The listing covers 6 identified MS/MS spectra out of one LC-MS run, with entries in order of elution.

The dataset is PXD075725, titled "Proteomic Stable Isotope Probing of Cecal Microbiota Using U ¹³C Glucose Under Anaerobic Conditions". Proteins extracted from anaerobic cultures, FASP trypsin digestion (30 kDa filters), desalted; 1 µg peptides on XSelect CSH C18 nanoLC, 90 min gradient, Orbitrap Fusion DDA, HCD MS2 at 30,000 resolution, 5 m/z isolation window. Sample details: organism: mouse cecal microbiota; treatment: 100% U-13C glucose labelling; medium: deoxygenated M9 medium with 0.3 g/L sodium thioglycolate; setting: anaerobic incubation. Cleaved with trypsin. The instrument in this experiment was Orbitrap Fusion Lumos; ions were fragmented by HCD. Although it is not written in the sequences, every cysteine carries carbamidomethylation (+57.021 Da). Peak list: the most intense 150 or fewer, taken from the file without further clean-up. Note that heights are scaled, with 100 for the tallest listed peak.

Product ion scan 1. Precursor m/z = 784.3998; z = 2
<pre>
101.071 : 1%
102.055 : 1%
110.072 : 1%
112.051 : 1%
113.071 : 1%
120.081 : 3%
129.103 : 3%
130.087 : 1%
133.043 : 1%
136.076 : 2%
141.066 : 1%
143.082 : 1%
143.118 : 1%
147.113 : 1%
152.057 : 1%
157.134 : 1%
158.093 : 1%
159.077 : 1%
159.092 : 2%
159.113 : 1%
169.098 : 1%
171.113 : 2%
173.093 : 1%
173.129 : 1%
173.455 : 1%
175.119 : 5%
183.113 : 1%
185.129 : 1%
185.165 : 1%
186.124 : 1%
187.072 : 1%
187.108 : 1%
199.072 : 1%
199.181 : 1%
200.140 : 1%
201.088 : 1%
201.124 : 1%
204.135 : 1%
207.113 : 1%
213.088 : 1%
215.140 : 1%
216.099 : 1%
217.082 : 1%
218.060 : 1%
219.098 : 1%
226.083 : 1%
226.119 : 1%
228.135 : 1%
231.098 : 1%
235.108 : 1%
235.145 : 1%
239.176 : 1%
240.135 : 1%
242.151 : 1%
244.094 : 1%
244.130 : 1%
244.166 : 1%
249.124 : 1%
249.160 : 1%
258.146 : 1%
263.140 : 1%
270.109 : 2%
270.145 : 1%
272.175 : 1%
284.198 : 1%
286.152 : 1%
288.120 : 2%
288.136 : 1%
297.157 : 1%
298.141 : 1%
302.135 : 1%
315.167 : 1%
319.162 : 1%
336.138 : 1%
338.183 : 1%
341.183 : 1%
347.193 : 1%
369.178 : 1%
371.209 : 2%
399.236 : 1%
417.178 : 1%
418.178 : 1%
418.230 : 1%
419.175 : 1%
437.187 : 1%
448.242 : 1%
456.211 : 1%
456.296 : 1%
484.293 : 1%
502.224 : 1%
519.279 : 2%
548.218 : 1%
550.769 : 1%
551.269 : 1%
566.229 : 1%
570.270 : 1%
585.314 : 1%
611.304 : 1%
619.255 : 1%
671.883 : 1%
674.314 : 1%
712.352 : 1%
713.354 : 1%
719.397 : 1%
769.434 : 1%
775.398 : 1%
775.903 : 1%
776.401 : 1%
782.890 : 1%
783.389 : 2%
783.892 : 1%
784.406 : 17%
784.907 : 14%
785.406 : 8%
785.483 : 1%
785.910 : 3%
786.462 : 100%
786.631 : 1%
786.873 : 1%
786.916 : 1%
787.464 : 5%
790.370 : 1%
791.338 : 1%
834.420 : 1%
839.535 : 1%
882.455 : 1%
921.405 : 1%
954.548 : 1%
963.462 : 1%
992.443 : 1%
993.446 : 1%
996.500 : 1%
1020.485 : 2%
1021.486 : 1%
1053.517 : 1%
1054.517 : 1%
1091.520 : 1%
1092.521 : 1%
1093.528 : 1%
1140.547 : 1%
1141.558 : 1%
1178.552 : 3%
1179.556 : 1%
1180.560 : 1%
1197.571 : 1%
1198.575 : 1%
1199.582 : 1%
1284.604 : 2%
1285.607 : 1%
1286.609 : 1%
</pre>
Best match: VAISGSGNVATYTAEK - fairly confident
Modified residues: none | Calculated mass: 1566.7890 Da | Matched intensity: 25% | Bonds covered: 12 of 15
Peak identities:
| m/z | ion |
|---|---|
| 102.055 | Imm-E |
| 129.103 | y1-H2O |
| 130.087 | y1-NH3 |
| 136.076 | Imm-Y |
| 143.118 | a2 |
| 147.113 | y1 |
| 171.113 | b2 |
| 258.146 | y2-H2O |
| 284.198 | b3 |
| 347.193 | y3 |
| 448.242 | y4 |
| 611.304 | y5 |
| 712.352 | y6 |
| 713.354 | y6 M+1 |
| 775.398 | parent-H2O++ |
| 775.903 | parent-NH3++ |
| 776.401 | parent-NH3++ M+1 |
| 784.406 | parent++ |
| 784.907 | parent++ M+1 |
| 785.406 | parent++ M+2 |
| 785.910 | parent++ M+3 |
| 882.455 | y8 |
| 996.500 | y9 |
| 1053.517 | y10 |
| 1054.517 | y10 M+1 |
| 1140.547 | y11 |
| 1141.558 | y11 M+1 |
| 1197.571 | y12 |
| 1198.575 | y12 M+1 |
| 1199.582 | y12 M+2 |
| 1284.604 | y13 |
| 1285.607 | y13 M+1 |
| 1286.609 | y13 M+2 |

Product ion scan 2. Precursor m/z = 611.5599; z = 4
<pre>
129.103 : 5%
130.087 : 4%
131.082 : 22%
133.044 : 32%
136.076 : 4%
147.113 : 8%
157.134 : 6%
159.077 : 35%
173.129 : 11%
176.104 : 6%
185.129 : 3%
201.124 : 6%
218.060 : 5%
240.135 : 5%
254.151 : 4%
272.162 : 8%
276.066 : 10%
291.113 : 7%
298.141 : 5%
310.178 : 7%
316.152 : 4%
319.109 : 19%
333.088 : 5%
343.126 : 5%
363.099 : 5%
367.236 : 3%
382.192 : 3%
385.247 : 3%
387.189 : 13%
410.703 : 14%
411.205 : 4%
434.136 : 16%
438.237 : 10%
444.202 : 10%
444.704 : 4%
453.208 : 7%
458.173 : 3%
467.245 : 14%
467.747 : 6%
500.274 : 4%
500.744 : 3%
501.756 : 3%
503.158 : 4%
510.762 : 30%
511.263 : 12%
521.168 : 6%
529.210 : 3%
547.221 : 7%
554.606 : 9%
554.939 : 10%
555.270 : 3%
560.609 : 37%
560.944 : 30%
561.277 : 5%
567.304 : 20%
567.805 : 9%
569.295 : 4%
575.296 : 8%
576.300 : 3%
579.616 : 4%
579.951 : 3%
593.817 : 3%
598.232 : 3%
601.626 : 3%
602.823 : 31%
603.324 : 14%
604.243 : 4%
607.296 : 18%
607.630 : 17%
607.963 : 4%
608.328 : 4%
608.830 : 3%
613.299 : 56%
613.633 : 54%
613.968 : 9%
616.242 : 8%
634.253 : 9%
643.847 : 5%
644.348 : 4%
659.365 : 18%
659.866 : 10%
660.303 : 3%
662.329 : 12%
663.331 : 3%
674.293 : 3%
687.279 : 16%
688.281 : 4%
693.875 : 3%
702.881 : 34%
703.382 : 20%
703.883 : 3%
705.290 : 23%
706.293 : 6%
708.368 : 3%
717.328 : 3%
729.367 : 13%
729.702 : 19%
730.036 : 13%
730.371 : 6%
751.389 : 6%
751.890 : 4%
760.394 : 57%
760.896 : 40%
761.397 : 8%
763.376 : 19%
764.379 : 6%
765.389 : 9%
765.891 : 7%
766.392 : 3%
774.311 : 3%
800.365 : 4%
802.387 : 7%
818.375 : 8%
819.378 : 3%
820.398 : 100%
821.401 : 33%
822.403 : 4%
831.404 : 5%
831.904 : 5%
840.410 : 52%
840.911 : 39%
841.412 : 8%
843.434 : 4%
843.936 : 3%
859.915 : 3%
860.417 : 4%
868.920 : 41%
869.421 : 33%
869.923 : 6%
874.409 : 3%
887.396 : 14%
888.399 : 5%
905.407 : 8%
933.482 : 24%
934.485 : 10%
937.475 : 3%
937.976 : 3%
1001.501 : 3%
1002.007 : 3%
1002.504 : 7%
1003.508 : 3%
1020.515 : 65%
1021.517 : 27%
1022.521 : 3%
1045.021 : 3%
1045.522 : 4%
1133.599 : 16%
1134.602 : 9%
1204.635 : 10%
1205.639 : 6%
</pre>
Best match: ASVPSGASTGVNEALELRDGDKNR - fairly confident
Modified residues: none | Calculated mass: 2442.2099 Da | Matched intensity: 10% | Bonds covered: 10 of 23
Peak identities:
| m/z | ion |
|---|---|
| 131.082 | a2 |
| 159.077 | b2 |
| 240.135 | b3-H2O |
| 608.328 | y10++ |
| 608.830 | y10++ M+1 |
| 643.847 | y11++ |
| 644.348 | y11++ M+1 |
| 708.368 | y12++ |
| 729.367 | y21+++ |
| 729.702 | y21+++ M+1 |
| 730.036 | y21+++ M+2 |
| 730.371 | y21+++ M+3 |
| 765.389 | y13++ |
| 765.891 | y13++ M+1 |
| 766.392 | y13++ M+2 |
| 843.434 | y15++ |
| 843.936 | y15++ M+1 |
| 937.475 | y17++ |
| 937.976 | y17++ M+1 |
| 1001.501 | y19++ |
| 1002.007 | y19++ M+1 |
| 1045.021 | y20++ |
| 1045.522 | y20++ M+1 |

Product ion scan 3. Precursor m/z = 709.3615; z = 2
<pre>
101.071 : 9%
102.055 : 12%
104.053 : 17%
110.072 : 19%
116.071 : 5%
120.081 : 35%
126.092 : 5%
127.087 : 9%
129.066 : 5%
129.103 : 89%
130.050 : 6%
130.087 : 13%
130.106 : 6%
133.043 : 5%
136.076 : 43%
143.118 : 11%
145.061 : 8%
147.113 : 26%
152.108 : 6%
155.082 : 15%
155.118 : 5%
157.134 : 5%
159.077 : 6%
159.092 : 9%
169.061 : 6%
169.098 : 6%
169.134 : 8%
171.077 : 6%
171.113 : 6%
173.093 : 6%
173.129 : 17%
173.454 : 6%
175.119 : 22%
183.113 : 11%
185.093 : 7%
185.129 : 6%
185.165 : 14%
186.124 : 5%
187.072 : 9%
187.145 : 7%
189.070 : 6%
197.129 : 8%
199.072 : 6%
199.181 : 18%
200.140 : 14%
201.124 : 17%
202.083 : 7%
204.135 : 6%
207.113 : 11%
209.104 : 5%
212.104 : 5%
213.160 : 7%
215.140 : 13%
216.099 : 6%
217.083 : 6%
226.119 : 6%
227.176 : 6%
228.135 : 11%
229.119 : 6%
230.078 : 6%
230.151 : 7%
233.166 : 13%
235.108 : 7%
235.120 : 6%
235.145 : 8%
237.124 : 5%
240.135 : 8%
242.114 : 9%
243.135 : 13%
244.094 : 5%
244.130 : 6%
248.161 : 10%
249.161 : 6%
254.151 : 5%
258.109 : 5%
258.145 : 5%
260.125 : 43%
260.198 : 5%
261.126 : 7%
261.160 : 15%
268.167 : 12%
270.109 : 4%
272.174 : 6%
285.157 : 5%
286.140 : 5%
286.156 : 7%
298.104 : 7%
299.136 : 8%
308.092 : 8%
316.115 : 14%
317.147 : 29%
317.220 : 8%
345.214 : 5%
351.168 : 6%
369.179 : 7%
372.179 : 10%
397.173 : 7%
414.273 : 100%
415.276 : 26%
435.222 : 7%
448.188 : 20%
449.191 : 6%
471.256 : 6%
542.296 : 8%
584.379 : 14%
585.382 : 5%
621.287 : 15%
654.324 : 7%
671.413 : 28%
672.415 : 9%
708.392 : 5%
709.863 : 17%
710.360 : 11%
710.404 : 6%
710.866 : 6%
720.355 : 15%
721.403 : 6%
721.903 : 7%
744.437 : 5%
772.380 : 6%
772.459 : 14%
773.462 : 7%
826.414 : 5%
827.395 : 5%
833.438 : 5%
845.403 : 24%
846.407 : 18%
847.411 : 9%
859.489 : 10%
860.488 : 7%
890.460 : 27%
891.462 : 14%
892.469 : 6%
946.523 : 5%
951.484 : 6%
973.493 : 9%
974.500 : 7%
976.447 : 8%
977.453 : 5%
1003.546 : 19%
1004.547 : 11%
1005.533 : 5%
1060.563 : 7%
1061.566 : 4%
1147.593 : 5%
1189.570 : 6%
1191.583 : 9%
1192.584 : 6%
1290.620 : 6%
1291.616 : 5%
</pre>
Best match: EGEVLGIVGESGSGK - fairly confident
Modified residues: none | Calculated mass: 1416.7096 Da | Matched intensity: 20% | Bonds covered: 10 of 14
Peak identities:
| m/z | ion |
|---|---|
| 102.055 | a1 |
| 129.103 | y1-H2O |
| 130.087 | y1-NH3 |
| 130.106 | y1-H2O M+1 |
| 147.113 | y1 |
| 159.077 | a2 |
| 169.061 | b2-H2O |
| 186.124 | y2-H2O |
| 187.072 | b2 |
| 204.135 | y2 |
| 298.104 | b3-H2O |
| 316.115 | b3 |
| 397.173 | b4-H2O |
| 435.222 | y5 |
| 621.287 | y7 |
| 720.355 | y8 |
| 833.438 | y9 |
| 890.460 | y10 |
| 891.462 | y10 M+1 |
| 892.469 | y10 M+2 |
| 1003.546 | y11 |
| 1004.547 | y11 M+1 |

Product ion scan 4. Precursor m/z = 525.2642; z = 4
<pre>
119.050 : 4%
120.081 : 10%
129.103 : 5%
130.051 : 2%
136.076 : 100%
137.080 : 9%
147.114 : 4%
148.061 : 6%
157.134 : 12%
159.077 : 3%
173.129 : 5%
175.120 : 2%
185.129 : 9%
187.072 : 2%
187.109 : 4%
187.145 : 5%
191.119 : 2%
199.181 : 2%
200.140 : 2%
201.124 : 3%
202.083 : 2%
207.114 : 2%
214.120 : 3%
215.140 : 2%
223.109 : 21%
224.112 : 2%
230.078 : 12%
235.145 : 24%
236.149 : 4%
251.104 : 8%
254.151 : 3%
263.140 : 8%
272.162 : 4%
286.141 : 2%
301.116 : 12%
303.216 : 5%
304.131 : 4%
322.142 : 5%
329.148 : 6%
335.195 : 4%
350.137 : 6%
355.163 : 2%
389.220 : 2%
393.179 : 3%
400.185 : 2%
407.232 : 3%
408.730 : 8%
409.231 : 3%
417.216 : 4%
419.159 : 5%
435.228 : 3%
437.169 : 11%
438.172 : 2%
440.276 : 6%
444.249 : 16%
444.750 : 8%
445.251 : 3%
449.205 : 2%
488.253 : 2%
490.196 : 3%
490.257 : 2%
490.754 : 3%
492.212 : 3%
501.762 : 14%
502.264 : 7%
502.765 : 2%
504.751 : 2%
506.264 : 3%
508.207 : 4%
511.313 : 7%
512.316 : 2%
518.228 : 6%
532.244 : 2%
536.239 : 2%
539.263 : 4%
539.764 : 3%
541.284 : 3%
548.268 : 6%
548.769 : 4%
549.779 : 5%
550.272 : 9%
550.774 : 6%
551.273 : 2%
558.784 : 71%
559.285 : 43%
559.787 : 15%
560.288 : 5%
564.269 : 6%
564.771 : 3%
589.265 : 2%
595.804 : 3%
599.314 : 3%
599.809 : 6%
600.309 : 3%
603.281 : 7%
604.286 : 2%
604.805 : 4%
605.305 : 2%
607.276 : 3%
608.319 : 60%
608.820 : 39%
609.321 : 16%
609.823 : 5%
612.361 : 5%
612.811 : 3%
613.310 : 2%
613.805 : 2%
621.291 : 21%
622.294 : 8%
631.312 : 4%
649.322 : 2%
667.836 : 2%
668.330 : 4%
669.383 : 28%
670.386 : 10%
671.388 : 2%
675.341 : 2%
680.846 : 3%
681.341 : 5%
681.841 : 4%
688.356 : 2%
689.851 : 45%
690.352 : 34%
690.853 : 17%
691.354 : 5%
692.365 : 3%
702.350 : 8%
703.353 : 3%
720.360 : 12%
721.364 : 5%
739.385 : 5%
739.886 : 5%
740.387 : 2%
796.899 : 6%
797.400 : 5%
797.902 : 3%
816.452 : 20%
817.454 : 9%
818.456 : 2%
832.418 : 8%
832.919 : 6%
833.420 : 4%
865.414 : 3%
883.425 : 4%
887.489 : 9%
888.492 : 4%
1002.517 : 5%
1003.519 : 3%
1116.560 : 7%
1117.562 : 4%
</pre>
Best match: LASYADVYVNDAFGTAHRK - confident
Modified residues: none | Calculated mass: 2097.0280 Da | Matched intensity: 88% | Bonds covered: 17 of 18
Peak identities:
| m/z | ion |
|---|---|
| 120.081 | Imm-F |
| 129.103 | y1-H2O |
| 136.076 | Imm-Y |
| 137.080 | Imm-Y M+1 |
| 147.114 | y1 |
| 157.134 | a2 |
| 159.077 | int(AS) |
| 185.129 | b2 |
| 187.072 | int(AD) |
| 202.083 | int(ND-CO) |
| 214.120 | int(VN) |
| 223.109 | int(SY-CO) |
| 224.112 | int(SY-CO) M+1 |
| 230.078 | int(ND) |
| 235.145 | int(VY-CO) |
| 236.149 | int(VY-CO) M+1 |
| 251.104 | int(SY) |
| 254.151 | b3-H2O |
| 263.140 | int(VY) |
| 272.162 | b3 |
| 286.141 | int(ADV) |
| 301.116 | int(NDA) |
| 303.216 | y2 |
| 304.131 | int(ASY-H2O) |
| 322.142 | int(ASY) |
| 329.148 | int(VND) |
| 335.195 | y6++ |
| 350.137 | int(YAD) |
| 393.179 | int(ASYA) |
| 400.185 | int(VNDA) |
| 407.232 | a4 |
| 408.730 | y7++ |
| 409.231 | y7++ M+1 |
| 417.216 | b4-H2O |
| 435.228 | b4 |
| 437.169 | int(SYAD) |
| 438.172 | int(SYAD) M+1 |
| 440.276 | y3 |
| 444.249 | y8++ |
| 444.750 | y8++ M+1 |
| 445.251 | y8++ M+2 |
| 449.205 | int(YADV) |
| 488.253 | b5-H2O |
| 492.212 | int(YVND) |
| 501.762 | y9++ |
| 502.264 | y9++ M+1 |
| 502.765 | y9++ M+2 |
| 506.264 | b5 |
| 511.313 | y4 |
| 512.316 | y4 M+1 |
| 549.779 | y10-H2O++ |
| 550.272 | y10-NH3++ |
| 550.774 | y10-NH3++ M+1 |
| 551.273 | y10-NH3++ M+2 |
| 558.784 | y10++ |
| 559.285 | y10++ M+1 |
| 559.787 | y10++ M+2 |
| 560.288 | y10++ M+3 |
| 599.314 | y11-H2O++ |
| 599.809 | y11-NH3++ |
| 600.309 | y11-NH3++ M+1 |
| 603.281 | b6-H2O |
| 604.286 | b6-H2O M+1 |
| 608.319 | y11++ |
| 608.820 | y11++ M+1 |
| 609.321 | y11++ M+2 |
| 609.823 | y11++ M+3 |
| 612.361 | y5 |
| 621.291 | b6 |
| 622.294 | b6 M+1 |
| 669.383 | y6 |
| 670.386 | y6 M+1 |
| 671.388 | y6 M+2 |
| 680.846 | y12-H2O++ |
| 681.341 | y12-NH3++ |
| 681.841 | y12-NH3++ M+1 |
| 689.851 | y12++ |
| 690.352 | y12++ M+1 |
| 690.853 | y12++ M+2 |
| 691.354 | y12++ M+3 |
| 692.365 | a7 |
| 702.350 | b7-H2O |
| 703.353 | b7-H2O M+1 |
| 720.360 | b7 |
| 721.364 | b7 M+1 |
| 739.385 | y13++ |
| 739.886 | y13++ M+1 |
| 740.387 | y13++ M+2 |
| 796.899 | y14++ |
| 797.400 | y14++ M+1 |
| 797.902 | y14++ M+2 |
| 816.452 | y7 |
| 817.454 | y7 M+1 |
| 818.456 | y7 M+2 |
| 832.418 | y15++ |
| 832.919 | y15++ M+1 |
| 833.420 | y15++ M+2 |
| 865.414 | b8-H2O |
| 883.425 | b8 |
| 887.489 | y8 |
| 888.492 | y8 M+1 |
| 1002.517 | y9 |
| 1003.519 | y9 M+1 |
| 1116.560 | y10 |
| 1117.562 | y10 M+1 |

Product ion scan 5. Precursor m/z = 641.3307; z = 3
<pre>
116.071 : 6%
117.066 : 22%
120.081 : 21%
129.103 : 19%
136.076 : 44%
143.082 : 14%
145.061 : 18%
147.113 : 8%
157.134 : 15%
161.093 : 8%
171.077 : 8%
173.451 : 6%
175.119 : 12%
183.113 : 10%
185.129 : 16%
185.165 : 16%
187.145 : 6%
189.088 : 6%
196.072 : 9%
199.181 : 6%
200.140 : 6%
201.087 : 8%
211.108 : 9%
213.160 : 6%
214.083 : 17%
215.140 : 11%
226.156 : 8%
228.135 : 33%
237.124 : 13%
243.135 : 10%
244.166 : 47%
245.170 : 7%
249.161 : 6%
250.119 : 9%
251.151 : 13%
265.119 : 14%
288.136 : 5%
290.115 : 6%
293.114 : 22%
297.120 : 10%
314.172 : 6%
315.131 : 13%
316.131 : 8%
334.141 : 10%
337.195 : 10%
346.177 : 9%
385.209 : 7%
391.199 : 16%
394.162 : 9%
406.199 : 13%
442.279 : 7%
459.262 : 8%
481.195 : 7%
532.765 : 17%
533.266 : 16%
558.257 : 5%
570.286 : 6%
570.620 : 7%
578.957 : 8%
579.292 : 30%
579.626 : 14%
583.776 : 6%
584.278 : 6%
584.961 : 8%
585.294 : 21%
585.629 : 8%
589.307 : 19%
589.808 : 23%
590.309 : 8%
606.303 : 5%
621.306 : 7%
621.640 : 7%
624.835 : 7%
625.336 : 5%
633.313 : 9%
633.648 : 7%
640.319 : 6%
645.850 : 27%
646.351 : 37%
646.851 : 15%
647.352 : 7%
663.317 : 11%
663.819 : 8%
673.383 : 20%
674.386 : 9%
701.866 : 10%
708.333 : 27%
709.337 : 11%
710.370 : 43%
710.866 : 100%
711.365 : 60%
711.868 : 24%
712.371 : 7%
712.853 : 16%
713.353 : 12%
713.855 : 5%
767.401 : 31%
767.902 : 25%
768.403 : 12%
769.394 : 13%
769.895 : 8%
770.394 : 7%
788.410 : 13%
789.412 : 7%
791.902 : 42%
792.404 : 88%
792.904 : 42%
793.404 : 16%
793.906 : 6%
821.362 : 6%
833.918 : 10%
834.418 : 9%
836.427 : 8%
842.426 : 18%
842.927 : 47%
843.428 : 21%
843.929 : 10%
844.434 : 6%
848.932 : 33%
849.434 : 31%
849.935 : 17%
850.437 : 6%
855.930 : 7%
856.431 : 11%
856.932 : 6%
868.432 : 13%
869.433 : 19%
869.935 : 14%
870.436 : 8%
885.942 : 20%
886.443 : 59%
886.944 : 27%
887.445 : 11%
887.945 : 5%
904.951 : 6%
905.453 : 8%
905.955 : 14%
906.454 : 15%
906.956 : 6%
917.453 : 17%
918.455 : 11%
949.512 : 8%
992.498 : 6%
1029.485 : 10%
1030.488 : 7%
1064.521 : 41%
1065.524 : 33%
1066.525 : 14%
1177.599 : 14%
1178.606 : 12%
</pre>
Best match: LAAEIVDAFNDQGGAFKR - fairly confident
Modified residues: none | Calculated mass: 1920.9694 Da | Matched intensity: 12% | Bonds covered: 9 of 17
Peak identities:
| m/z | ion |
|---|---|
| 120.081 | Imm-F |
| 157.134 | a2 |
| 175.119 | y1 |
| 185.129 | b2 |
| 385.209 | b4 |
| 570.286 | y10++ |
| 663.317 | y12++ |
| 663.819 | y12++ M+1 |
| 712.853 | y13++ |
| 713.353 | y13++ M+1 |
| 713.855 | y13++ M+2 |
| 769.394 | y14++ |
| 769.895 | y14++ M+1 |
| 770.394 | y14++ M+2 |
| 833.918 | y15++ |
| 834.418 | y15++ M+1 |
| 869.433 | y16++ |
| 869.935 | y16++ M+1 |
| 870.436 | y16++ M+2 |
| 904.951 | y17++ |
| 905.453 | y17++ M+1 |
| 905.955 | y17++ M+2 |
| 906.454 | y17++ M+3 |
| 992.498 | y9 |

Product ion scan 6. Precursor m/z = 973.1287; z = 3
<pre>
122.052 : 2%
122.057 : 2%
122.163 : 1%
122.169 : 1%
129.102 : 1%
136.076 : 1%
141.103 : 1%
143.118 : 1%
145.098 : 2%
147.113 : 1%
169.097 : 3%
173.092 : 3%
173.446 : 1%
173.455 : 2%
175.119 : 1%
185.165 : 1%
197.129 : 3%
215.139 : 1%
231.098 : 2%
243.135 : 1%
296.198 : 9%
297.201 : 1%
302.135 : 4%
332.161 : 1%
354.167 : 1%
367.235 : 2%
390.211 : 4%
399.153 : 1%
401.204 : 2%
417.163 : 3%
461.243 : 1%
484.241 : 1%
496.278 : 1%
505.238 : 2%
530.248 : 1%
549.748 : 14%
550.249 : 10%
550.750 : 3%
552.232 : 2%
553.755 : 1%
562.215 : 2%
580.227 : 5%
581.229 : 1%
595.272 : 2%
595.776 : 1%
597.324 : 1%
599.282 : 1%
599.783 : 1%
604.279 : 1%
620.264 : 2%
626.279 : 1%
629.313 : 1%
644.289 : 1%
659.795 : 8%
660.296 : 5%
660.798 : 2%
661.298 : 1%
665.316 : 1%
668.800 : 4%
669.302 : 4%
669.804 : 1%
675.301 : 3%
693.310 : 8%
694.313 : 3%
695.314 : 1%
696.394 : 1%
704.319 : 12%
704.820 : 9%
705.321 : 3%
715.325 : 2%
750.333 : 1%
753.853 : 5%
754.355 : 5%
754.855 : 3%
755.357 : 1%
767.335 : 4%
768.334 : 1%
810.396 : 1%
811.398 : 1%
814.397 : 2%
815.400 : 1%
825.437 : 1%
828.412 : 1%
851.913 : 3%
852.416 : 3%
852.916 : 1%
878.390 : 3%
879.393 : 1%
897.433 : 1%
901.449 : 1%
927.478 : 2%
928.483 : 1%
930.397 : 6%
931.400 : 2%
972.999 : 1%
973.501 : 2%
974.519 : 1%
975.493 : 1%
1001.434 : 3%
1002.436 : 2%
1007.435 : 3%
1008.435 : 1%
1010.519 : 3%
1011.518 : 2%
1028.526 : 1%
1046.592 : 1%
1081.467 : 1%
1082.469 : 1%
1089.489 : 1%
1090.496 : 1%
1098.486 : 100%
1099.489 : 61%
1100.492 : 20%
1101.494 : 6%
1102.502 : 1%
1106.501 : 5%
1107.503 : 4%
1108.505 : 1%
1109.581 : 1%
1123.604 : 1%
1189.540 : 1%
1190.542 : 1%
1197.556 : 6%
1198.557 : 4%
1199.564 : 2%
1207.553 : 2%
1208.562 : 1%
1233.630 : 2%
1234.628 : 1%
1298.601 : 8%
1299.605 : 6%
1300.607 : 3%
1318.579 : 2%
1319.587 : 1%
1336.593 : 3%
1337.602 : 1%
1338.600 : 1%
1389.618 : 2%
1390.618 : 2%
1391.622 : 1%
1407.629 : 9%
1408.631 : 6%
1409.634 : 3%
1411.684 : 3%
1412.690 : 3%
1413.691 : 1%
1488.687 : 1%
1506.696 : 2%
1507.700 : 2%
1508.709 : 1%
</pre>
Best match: TAEDYLGQEVTEAVITVPAYFDDSQR - confident
Modified residues: none | Calculated mass: 2916.3665 Da | Matched intensity: 73% | Bonds covered: 23 of 25
Peak identities:
| m/z | ion |
|---|---|
| 136.076 | Imm-Y |
| 141.103 | int(PA-CO) |
| 145.098 | a2 |
| 169.097 | int(PA) |
| 173.092 | b2 |
| 175.119 | y1 |
| 197.129 | int(VP) |
| 215.139 | int(IT) |
| 231.098 | int(TE) |
| 302.135 | b3 |
| 332.161 | int(PAY) |
| 390.211 | y3 |
| 399.153 | b4-H2O |
| 401.204 | int(VTEA) |
| 417.163 | b4 |
| 505.238 | y4 |
| 549.748 | y9++ |
| 550.249 | y9++ M+1 |
| 550.750 | y9++ M+2 |
| 552.232 | a5 |
| 562.215 | b5-H2O |
| 580.227 | b5 |
| 581.229 | b5 M+1 |
| 599.282 | y10++ |
| 599.783 | y10++ M+1 |
| 620.264 | y5 |
| 665.316 | a6 |
| 675.301 | b6-H2O |
| 693.310 | b6 |
| 694.313 | b6 M+1 |
| 695.314 | b6 M+2 |
| 750.333 | b7 |
| 767.335 | y6 |
| 768.334 | y6 M+1 |
| 878.390 | b8 |
| 879.393 | b8 M+1 |
| 897.433 | y16-H2O++ |
| 930.397 | y7 |
| 931.400 | y7 M+1 |
| 1001.434 | y8 |
| 1002.436 | y8 M+1 |
| 1007.435 | b9 |
| 1008.435 | b9 M+1 |
| 1081.467 | y9-NH3 |
| 1082.469 | y9-NH3 M+1 |
| 1098.486 | y9 |
| 1099.489 | y9 M+1 |
| 1100.492 | y9 M+2 |
| 1101.494 | y9 M+3 |
| 1106.501 | b10 |
| 1107.503 | b10 M+1 |
| 1108.505 | b10 M+2 |
| 1189.540 | b11-H2O |
| 1190.542 | b11-H2O M+1 |
| 1197.556 | y10 |
| 1198.557 | y10 M+1 |
| 1199.564 | y10 M+2 |
| 1207.553 | b11 |
| 1208.562 | b11 M+1 |
| 1298.601 | y11 |
| 1299.605 | y11 M+1 |
| 1300.607 | y11 M+2 |
| 1318.579 | b12-H2O |
| 1319.587 | b12-H2O M+1 |
| 1336.593 | b12 |
| 1337.602 | b12 M+1 |
| 1338.600 | b12 M+2 |
| 1389.618 | b13-H2O |
| 1390.618 | b13-H2O M+1 |
| 1391.622 | b13-H2O M+2 |
| 1407.629 | b13 |
| 1408.631 | b13 M+1 |
| 1409.634 | b13 M+2 |
| 1411.684 | y12 |
| 1412.690 | y12 M+1 |
| 1413.691 | y12 M+2 |
| 1488.687 | b14-H2O |
| 1506.696 | b14 |
| 1507.700 | b14 M+1 |
| 1508.709 | b14 M+2 |